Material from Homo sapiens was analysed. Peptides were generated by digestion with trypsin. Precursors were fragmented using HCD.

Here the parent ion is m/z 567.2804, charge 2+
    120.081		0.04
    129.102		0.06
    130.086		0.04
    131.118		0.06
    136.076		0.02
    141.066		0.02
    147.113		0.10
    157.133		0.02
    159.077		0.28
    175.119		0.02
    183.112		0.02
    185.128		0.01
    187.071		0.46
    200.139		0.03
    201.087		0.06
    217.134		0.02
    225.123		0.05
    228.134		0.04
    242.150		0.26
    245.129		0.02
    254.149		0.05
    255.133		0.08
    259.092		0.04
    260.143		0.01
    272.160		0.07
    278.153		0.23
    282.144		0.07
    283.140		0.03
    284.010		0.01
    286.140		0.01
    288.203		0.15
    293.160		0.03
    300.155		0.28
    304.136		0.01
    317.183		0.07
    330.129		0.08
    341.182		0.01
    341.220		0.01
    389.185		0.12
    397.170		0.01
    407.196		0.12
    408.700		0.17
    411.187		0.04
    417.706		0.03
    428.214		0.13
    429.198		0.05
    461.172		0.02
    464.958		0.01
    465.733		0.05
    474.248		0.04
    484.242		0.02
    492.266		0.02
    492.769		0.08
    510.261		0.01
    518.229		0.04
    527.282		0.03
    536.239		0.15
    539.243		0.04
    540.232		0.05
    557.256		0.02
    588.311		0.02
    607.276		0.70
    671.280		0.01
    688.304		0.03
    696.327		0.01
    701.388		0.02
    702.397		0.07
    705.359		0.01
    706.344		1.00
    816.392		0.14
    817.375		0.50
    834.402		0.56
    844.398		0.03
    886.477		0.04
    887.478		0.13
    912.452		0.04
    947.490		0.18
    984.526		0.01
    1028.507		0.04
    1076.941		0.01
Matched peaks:
m/z 129.10: y1-H2O
m/z 130.09: y1-NH3
m/z 147.11: y1
m/z 157.13: internal-AL-CO
m/z 159.08: a2
m/z 185.13: internal-AL
m/z 187.07: b2
m/z 200.14: internal-QV-CO
m/z 201.09: internal-AQ(deam)
m/z 228.13: internal-QV
m/z 242.15: internal-LQ
m/z 259.09: internal-Q(deam)E
m/z 260.14: y2-H2O
m/z 272.16: a3
m/z 278.15: y2
m/z 282.14: b3-H2O
m/z 300.16: b3
m/z 330.13: internal-AQ(deam)E
m/z 341.22: internal-LQV
m/z 389.19: y3-H2O
m/z 407.20: y3
m/z 408.70: y7-H2O^2+
m/z 411.19: b4-NH3
m/z 417.71: y7^2+
m/z 428.21: b4
m/z 429.20: internal-VAQ(deam)E
m/z 461.17: internal-AQ(deam)EM
m/z 465.73: y8-NH3^2+
m/z 474.25: y8^2+
m/z 510.26: b5-NH3
m/z 518.23: y4-H2O
m/z 527.28: b5
m/z 536.24: y4
m/z 607.28: y5
m/z 706.34: y6
m/z 816.39: y7-H2O
m/z 817.38: y7-NH3
m/z 834.40: y7
m/z 947.49: y8
Ranking: {"DALQVAQ(deam)EMK": 0.99}
Mods: deamidation on Q7; Calculated monoisotopic mass: 1132.5434 Da; Error: +2.5 ppm; Intensity explained: 81%; Bonds covered: 8 of 9; Taxon: Homo sapiens; Precursor neutral mass: 1132.546 Da